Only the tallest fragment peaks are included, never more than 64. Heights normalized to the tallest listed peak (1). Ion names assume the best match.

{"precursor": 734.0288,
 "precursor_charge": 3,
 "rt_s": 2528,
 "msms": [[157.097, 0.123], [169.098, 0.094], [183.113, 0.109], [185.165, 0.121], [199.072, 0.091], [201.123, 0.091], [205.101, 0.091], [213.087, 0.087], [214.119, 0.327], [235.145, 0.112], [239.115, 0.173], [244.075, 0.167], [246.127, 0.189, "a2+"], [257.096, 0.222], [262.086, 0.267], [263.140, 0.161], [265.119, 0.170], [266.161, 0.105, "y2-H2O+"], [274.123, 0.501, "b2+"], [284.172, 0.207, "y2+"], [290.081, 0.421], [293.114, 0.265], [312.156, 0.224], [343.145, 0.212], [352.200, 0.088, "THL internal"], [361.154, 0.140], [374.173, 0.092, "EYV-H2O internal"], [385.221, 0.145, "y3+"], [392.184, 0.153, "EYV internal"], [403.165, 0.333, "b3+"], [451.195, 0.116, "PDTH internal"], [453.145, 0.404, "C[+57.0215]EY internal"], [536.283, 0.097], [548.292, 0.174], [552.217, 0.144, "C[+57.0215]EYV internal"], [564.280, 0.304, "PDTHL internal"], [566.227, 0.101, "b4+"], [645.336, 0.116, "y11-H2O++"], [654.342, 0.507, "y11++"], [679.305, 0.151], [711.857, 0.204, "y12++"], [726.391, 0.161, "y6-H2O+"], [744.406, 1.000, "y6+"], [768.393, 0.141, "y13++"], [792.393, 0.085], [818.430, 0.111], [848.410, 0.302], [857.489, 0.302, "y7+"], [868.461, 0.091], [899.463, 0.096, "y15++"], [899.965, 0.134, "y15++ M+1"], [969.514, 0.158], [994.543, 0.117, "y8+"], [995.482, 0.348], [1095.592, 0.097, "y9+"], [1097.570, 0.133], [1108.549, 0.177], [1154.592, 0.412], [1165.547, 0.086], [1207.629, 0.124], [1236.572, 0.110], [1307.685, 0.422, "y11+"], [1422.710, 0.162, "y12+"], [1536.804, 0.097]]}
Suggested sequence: IC[+57.0215]EYVIDPDTHLPVYTHK
Match confidence: very high, 99%
Elemental formula: C100H150N24O30S; Theoretical neutral mass: 2199.0670 Da; Bonds covered: 12 of 17; Protein: Carboxy-cis,cis-muconate cyclase (FUG_LOCUS188002, A0A4U9F4J2); Location: 238-255; Species: Gibberella zeae; Observed mass: 2199.065 Da; Stretches of unproven order: I1-C2, P8-D9, P13-Y15, H17-K18

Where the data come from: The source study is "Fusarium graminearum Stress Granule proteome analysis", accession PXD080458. The material is from Fusarium graminearum. Stress granule-enriched fraction separated by SDS-PAGE; bands excised and trypsin digested; EASY-nLC-1000 with PepMap C18, 90 min gradient; Q Exactive, positive mode, data-dependent top-10 HCD. Sample details: extract: stress granule-enriched fraction. Proteolytic enzyme: trypsin. Instrument: Q Exactive.